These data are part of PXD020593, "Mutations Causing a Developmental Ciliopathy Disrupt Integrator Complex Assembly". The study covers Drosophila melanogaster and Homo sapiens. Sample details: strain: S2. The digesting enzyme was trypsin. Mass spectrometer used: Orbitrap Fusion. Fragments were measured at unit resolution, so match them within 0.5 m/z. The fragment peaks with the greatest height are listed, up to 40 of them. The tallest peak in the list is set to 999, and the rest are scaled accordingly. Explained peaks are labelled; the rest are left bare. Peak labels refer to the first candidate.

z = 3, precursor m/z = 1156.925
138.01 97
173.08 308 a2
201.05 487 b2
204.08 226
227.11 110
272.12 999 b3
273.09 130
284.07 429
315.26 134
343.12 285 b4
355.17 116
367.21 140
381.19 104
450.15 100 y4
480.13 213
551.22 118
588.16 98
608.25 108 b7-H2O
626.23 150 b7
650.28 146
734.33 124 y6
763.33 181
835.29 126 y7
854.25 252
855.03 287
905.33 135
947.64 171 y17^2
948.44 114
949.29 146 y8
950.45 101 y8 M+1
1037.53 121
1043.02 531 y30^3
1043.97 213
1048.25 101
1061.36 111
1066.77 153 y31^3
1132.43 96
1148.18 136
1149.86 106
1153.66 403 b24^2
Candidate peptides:
#1 SLAAPGEPVGLIAAQSIGEPSTQMTLNTFHFAGR - 0.90
Intensity explained: 52%; Bonds covered: 10 of 33; Protein match: DNA-directed RNA polymerase I subunit RPA1 (RpI1, P91875)